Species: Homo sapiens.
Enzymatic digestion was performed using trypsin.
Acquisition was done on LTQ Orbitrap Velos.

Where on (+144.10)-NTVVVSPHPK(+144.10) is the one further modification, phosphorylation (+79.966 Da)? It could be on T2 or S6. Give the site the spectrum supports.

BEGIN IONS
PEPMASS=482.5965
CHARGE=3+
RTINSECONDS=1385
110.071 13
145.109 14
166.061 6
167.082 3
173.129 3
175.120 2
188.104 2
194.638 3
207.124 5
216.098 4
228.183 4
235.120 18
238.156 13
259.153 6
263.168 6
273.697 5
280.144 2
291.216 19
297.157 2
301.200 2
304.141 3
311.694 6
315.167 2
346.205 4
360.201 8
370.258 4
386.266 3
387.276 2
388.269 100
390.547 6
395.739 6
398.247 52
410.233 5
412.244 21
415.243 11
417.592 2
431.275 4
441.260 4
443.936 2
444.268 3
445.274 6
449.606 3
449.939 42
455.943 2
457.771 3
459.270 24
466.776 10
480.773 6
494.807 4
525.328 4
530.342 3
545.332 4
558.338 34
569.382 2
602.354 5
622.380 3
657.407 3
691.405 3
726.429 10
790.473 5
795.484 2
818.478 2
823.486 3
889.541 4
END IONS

S6 is the modified position, so the peptide reads (+144.10)-NTVVVS(+79.97)PHPK(+144.10). A modification at S6 accounts for b(2) at 360.201, b(3) at 459.270 and b(4) at 558.338, whereas one at T2 does not.

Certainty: confident, 99%
Matched peaks: [(388.269, "y(2)"), (449.939, "precursor-H3PO4(3+)"), (558.338, "b(4)"), (459.270, "b(3)"), (291.216, "y(1)"), (235.120, "internal PH"), (145.109, "whole tag"), (110.071, "Imm-H"), (726.429, "b(6)-H3PO4"), (360.201, "b(2)"), (480.773, "b(8)-H3PO4(2+)"), (311.694, "y(4)(2+)"), (395.739, "y(6)-H3PO4(2+)"), (263.168, "y(3)(2+)"), (259.153, "b(1)"), (445.274, "y(7)-H3PO4(2+)"), (207.124, "internal PH-CO"), (790.473, "y(6)-H3PO4"), (889.541, "y(7)-H3PO4"), (346.205, "y(5)-H3PO4(2+)"), (525.328, "y(3)"), (431.275, "a(3)"), (494.807, "y(8)-H3PO4(2+)"), (441.260, "b(3)-H2O"), (545.332, "y(9)-H3PO4(2+)"), (370.258, "y(2)-H2O"), (622.380, "y(4)"), (194.638, "y(2)(2+)"), (823.486, "b(7)-H3PO4"), (691.405, "y(5)-H3PO4"), (657.407, "b(5)"), (530.342, "a(4)")]